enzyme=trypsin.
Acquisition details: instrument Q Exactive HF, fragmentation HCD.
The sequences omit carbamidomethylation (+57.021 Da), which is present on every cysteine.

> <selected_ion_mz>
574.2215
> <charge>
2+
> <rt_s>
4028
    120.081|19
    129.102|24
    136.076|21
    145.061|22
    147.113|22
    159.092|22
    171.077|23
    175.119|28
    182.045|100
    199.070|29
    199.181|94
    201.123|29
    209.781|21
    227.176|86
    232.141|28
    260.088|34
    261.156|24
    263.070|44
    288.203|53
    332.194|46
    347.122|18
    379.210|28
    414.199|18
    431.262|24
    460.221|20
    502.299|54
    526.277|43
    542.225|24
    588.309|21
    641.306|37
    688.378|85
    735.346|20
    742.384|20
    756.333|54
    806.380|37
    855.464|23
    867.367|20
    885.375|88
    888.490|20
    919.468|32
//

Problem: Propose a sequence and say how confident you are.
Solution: DM[+15.9949]EDDFFGR (almost certain, 99%)

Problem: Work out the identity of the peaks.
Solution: 120.08 (F immonium) | 175.12 (y1) | 199.07 (b2-CH4SO) | 232.14 (y2) | 263.07 (b2) | 379.21 (y3) | 526.28 (y4) | 542.23 (precursor-CH4SO++) | 641.31 (y5) | 756.33 (y6) | 867.37 (y7-H2O) | 885.38 (y7)
Probably co-isolated: SGDSLWAVANK (2+, m/z 574.29): 145.06 (b2) | 147.11 (y1) | 260.09 (b3) | 261.16 (y2) | 332.19 (y3) | 347.12 (b4) | 431.26 (y4) | 502.30 (y5) | 688.38 (y6) | 888.49 (y8)